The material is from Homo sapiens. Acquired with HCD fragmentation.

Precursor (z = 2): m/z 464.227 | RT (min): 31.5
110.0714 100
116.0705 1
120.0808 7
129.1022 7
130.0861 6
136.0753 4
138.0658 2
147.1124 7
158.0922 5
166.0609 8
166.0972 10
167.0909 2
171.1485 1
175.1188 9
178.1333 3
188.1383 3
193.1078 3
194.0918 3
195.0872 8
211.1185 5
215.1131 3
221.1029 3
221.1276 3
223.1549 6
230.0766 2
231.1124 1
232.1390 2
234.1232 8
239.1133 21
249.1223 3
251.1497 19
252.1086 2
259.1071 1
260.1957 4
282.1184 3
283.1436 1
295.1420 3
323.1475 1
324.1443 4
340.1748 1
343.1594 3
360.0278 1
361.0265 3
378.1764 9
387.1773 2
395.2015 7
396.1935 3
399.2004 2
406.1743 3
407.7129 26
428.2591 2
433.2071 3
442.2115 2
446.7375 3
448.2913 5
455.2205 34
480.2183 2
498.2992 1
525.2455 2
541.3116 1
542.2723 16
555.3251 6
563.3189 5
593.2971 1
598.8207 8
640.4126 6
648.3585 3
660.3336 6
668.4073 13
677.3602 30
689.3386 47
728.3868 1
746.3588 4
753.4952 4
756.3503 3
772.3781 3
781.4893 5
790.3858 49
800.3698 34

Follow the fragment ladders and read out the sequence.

Neutral precursor mass: 926.439 Da, from m/z 464.227 at charge 2+.

The y ions, taken from the C-terminus, build up from water plus a proton (19.018):
y1 175.1188: +156.1010 = R
y2 232.1390: +57.0202 = G
y3 395.2015: +163.0625 = Y
y4 542.2723: +147.0708 = F
y5 689.3386: +147.0663 = F
y6 790.3858: +101.0472 = T
MH+ exceeds the last y ion by 137.06, corresponding to H

The matched peptide reads HTFFYGR and has a calculated mass of 926.440 Da.

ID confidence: secure, 99%
Assignments: y1+ 175.1188, y2+ 232.1390, y3+ 395.2015, y4+ 542.2723, y5+ 689.3386, y6+ 790.3858, b2+ 239.1133, y1-NH3+ 158.0922, y2-NH3+ 215.1131, y3-NH3+ 378.1764, y4-NH3+ 525.2455, y6-H2O+ 772.3781, b2-H2O+ 221.1029, a2+ 211.1185, prec-H2O++ 455.2205, TF-CO internal 221.1276, TF-H2O internal 231.1124, TF internal 249.1223, FF internal 295.1420, TFF internal 396.1935, H immonium 110.0714, F immonium 120.0808, Y immonium 136.0753